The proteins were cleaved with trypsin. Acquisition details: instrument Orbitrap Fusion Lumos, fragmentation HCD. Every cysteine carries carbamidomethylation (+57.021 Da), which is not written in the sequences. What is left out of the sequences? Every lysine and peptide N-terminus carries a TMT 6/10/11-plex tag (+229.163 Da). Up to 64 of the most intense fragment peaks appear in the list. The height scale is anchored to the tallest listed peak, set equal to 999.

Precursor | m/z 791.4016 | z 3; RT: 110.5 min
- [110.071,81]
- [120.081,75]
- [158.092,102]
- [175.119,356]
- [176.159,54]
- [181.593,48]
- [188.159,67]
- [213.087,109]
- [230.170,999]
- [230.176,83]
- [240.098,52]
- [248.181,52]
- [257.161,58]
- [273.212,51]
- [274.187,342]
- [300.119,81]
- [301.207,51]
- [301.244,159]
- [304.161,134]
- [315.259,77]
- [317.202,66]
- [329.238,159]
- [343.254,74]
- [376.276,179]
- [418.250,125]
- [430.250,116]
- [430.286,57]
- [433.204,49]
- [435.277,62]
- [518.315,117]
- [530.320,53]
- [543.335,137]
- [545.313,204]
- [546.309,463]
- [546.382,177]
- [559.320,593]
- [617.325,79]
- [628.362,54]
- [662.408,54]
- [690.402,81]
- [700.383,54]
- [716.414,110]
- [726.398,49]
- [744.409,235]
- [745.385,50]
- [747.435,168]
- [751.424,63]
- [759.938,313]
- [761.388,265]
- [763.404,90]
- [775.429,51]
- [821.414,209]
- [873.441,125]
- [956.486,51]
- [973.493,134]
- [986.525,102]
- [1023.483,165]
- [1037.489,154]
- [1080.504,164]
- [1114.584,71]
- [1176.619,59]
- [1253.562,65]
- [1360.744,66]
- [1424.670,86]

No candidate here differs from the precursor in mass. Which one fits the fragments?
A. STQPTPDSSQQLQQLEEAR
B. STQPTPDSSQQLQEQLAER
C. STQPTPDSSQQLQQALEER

C (STQPTPDSSQQLQQALEER).

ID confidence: 0.99
Labelled peaks: 158.092 (y1-NH3), 175.119 (y1), 230.170 (tag ion), 300.119 (PDS internal), 304.161 (y2), 317.202 (b1), 418.250 (b2), 433.204 (y3), 518.315 (a3), 546.309 (b3), 617.325 (y5), 716.414 (a5), 726.398 (b5-H2O), 744.409 (b5), 745.385 (y6), 873.441 (y7), 956.486 (b7), 986.525 (y8), 1114.584 (y9)